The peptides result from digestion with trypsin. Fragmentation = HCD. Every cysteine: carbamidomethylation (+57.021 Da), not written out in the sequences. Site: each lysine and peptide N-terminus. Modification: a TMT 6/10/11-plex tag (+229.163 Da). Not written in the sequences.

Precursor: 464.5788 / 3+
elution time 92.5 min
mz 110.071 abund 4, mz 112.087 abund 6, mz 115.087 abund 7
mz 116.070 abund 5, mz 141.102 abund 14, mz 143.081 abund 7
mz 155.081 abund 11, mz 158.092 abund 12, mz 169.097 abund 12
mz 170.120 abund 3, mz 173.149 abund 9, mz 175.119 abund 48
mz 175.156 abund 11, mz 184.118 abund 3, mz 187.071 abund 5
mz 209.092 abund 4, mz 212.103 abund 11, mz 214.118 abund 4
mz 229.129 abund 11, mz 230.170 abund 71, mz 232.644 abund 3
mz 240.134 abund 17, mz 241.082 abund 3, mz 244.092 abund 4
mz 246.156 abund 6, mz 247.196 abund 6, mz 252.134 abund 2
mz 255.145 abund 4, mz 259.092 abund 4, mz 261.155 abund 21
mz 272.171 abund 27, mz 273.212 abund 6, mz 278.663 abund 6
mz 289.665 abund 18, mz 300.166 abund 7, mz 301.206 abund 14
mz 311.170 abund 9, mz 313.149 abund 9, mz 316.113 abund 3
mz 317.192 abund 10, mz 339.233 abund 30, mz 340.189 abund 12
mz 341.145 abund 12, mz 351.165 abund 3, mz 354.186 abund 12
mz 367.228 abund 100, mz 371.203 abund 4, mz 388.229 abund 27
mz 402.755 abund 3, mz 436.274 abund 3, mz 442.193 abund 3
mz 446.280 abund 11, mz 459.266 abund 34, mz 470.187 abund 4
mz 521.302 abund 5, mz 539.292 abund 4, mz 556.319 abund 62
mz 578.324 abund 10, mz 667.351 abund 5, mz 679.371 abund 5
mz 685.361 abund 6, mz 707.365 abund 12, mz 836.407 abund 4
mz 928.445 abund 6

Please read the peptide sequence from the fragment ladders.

Precursor at m/z 464.5788 and 3+, hence neutral mass 1390.715 Da.

Beginning at water plus a proton (19.018), read the y ions from the C-terminus:
y1 175.119: +156.101 = R
y2 246.156: +71.037 = A
y3 317.192: +71.036 = A
y4 388.229: +71.037 = A
y5 459.266: +71.037 = A
y6 556.319: +97.053 = P
y7 685.361: +129.042 = E
y? 928.445: +243.084 = a gap that could be D + Q, or E + N, or G + W
Last y -> MH+ (whole peptide): 463.28 = a gap that could be A + Y, or F + S, or H + P, after taking off the terminal +229.16

b series, N-terminal residue first, counted from a proton (1.007):
b1 367.228: +366.221 = H with the terminal +229.16
b3 521.302: +154.074 = a gap that could be G + P
b4 578.324: +57.022 = G
b5 707.365: +129.041 = E
b6 836.407: +129.042 = E

From b 367.228, y 928.445 and the neutral mass: 97.06 = P
From b 521.302, y 928.445 and the neutral mass: 57.02 = G

The match is the peptide HPGGEEPAAAAR. Its calculated mass is 1390.716 Da.

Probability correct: 99%
Peak assignments: 175.119: y1, 246.156: y2, 317.192: y3, 388.229: y4, 459.266: y5, 556.319: y6, 278.663: y6(2+), 685.361: y7, 928.445: y10, 367.228: b1, 184.118: b1(2+), 232.644: b2(2+), 521.302: b3, 261.155: b3(2+), 578.324: b4, 289.665: b4(2+), 707.365: b5, 354.186: b5(2+), 836.407: b6, 158.092: y1-17, 229.129: y2-17, 300.166: y3-17, 371.203: y4-17, 539.292: y6-17, 667.351: y7-18, 339.233: a1, 679.371: a5, 115.087: int. AA-28, 141.102: int. PA-28, 143.081: int. AA, 155.081: int. PG, 169.097: int. PA, 187.071: int. GE, 212.103: int. PGG, 214.118: int. AAA, 240.134: int. PAA, 241.082: int. EE-18, 244.092: int. GGE, 259.092: int. EE, 311.170: int. PAAA, 316.113: int. GEE, 341.145: int. PGGE, 470.187: int. PGGEE, 110.071: imm. H, 112.087: imm. R-17, 230.170: whole tag